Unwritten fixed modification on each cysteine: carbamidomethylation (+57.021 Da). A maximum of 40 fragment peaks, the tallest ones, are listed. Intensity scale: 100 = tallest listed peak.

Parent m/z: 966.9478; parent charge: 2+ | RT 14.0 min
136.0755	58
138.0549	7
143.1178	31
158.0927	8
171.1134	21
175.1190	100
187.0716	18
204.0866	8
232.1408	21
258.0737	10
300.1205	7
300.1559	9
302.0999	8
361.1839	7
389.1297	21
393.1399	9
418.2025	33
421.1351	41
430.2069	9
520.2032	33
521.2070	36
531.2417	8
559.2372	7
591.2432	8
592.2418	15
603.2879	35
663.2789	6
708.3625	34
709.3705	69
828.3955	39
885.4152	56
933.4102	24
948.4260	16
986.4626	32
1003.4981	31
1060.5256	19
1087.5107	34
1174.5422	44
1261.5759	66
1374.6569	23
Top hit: AVSDGELSSTTGPQGQGEGR
Match confidence: almost certain, 99%
Formula: C76H125N25O34; Theoretical neutral mass: 1931.8821 Da; Share of listed intensity explained: 59%; Backbone bonds with an ion: 13 of 19; Source protein: Regulator of G-protein signaling 14 (RGS14, O43566); Location: 18-37; Organism: Homo sapiens
Peak identities:
136.0755	58 "?"
138.0549	7 "?"
143.1178	31 "a2"
158.0927	8 "y1-NH3"
171.1134	21 "b2"
175.1190	100 "y1"
187.0716	18 "GE internal"
204.0866	8 "?"
232.1408	21 "y2"
258.0737	10 "?"
300.1205	7 "?"
300.1559	9 "GEL internal"
302.0999	8 "DGE internal"
361.1839	7 "y3"
389.1297	21 "SDGE internal"
393.1399	9 "?"
418.2025	33 "y4"
421.1351	41 "?"
430.2069	9 "?"
520.2032	33 "?"
521.2070	36 "?"
531.2417	8 "a6"
559.2372	7 "b6"
591.2432	8 "?"
592.2418	15 "?"
603.2879	35 "y6"
663.2789	6 "?"
708.3625	34 "?"
709.3705	69 "?"
828.3955	39 "y8"
885.4152	56 "y9"
933.4102	24 "?"
948.4260	16 "?"
986.4626	32 "y10"
1003.4981	31 "?"
1060.5256	19 "?"
1087.5107	34 "y11"
1174.5422	44 "y12"
1261.5759	66 "y13"
1374.6569	23 "y14"

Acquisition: Biological source: Homo sapiens. Post-mortem brain tissue from a person with dementia was separated by ultracentrifugation into soluble and aggregated (amyloidal plaque) protein fractions to profile their proteomes and protein deamidation. Tryptic peptides of each preparation were fractionated by ERLIC and each fraction analysed by LC-MS/MS. Experimental condition: run type: fraction series; material: post-mortem brain tissue; clinical group: dementia; fraction: ERLIC fraction 13. Peptides were fragmented with HCD.